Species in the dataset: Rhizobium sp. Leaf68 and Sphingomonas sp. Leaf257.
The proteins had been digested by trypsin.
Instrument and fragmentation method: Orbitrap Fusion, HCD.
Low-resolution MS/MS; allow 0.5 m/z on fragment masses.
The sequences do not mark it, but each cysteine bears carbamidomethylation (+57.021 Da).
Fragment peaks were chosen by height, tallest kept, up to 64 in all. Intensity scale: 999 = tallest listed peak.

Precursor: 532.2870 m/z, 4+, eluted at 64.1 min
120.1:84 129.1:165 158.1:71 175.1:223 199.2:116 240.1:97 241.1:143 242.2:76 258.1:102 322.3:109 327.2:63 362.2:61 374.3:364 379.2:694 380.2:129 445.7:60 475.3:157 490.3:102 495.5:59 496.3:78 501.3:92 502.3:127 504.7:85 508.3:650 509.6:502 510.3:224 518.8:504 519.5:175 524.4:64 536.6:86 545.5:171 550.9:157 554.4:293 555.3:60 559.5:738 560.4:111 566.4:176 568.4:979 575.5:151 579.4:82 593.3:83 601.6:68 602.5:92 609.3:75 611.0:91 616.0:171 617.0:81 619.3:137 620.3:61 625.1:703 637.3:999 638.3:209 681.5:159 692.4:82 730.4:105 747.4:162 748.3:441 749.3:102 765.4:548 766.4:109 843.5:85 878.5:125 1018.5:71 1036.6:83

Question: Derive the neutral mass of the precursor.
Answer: In daltons, 2125.119, from (m/z − 1.00728) × 4.

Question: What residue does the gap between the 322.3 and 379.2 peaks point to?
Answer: Gap 56.9: glycine (G), residue mass 57.0.

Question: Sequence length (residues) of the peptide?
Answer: It contains 18 residues.

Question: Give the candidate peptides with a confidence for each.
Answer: AKLHEIEQSVLIQEEGFR - 99%

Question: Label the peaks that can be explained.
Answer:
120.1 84 immonium F
129.1 165 unknown
158.1 71 y1-NH3
175.1 223 y1
199.2 116 unknown
240.1 97 unknown
241.1 143 unknown
242.2 76 unknown
258.1 102 unknown
322.3 109 y2
327.2 63 unknown
362.2 61 y3-NH3
374.3 364 unknown
379.2 694 y3
380.2 129 y3 isotope
445.7 60 unknown
475.3 157 b8 2+
490.3 102 y4-H2O
495.5 59 unknown
496.3 78 y8 2+
501.3 92 unknown
502.3 127 unknown
504.7 85 unknown
508.3 650 y4
509.6 502 unknown
510.3 224 unknown
518.8 504 b9 2+
519.5 175 unknown
524.4 64 unknown
536.6 86 unknown
545.5 171 unknown
550.9 157 unknown
554.4 293 unknown
555.3 60 unknown
559.5 738 b10-H2O 2+
560.4 111 unknown
566.4 176 unknown
568.4 979 b10 2+
575.5 151 unknown
579.4 82 b5
593.3 83 unknown
601.6 68 unknown
602.5 92 unknown
609.3 75 unknown
611.0 91 unknown
616.0 171 b11-H2O 2+
617.0 81 unknown
619.3 137 y5-H2O
620.3 61 unknown
625.1 703 b11 2+
637.3 999 y5
638.3 209 y5 isotope
681.5 159 b12 2+
692.4 82 b6
730.4 105 unknown
747.4 162 y6-H2O
748.3 441 y6-NH3
749.3 102 y6-NH3 isotope
765.4 548 y6
766.4 109 y6 isotope
843.5 85 unknown
878.5 125 y7
1018.5 71 b9-H2O
1036.6 83 b9

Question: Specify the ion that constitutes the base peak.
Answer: m/z 637.3 is assigned as y5, that is, the last 5 residues (EEGFR), charge 1+.

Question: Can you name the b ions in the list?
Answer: b5, b6, b8, b9, b10, b11 and b12.